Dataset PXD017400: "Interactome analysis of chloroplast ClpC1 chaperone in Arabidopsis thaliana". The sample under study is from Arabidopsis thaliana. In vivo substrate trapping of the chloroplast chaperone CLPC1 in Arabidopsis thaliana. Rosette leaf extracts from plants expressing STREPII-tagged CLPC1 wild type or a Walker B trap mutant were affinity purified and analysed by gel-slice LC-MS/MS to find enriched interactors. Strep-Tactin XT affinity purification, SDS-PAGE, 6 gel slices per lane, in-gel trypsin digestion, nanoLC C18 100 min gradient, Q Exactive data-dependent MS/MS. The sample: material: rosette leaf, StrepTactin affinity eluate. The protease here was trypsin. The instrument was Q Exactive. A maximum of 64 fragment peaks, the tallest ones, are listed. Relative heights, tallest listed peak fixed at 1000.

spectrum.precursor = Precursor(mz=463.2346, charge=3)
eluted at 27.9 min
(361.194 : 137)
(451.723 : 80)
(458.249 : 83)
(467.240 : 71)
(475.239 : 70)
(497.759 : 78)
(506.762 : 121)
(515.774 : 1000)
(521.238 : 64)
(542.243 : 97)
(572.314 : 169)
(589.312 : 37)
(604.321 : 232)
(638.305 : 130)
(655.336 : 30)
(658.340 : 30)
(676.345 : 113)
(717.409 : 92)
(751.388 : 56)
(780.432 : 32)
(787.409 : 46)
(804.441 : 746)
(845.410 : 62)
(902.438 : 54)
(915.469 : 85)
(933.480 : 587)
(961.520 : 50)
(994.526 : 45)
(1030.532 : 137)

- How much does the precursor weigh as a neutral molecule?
  1386.682 Da, calculated as (m/z − 1.00728) × 3.

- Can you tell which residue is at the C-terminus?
  K, lysine.

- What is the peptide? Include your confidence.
    DELPESIDWRK (0.99)

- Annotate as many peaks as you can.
  515.774 = y8^2; 804.441 = y6; 933.480 = y7; 604.321 = y4; 572.314 = y9^2; 1030.532 = y8; 506.762 = y8-18^2; 542.243 = internal-PESID; 717.409 = y5; 915.469 = y7-18; 467.240 = y7^2; 787.409 = y6-17

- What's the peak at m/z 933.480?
  The annotation at m/z 933.480 is y7, which stands for the last 7 residues (ESIDWRK), charge 1+.

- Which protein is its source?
  Cysteine proteinase RD21A (RD21A, P43297), residues 135 to 145 (other genes whose proteins hold it: 2).

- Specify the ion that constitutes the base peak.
  m/z 515.774 corresponds to y8^2, i.e. the last 8 residues (PESIDWRK), charge 2+.

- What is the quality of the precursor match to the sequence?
  Calculated m/z 463.2333 implies an error of +2.9 ppm.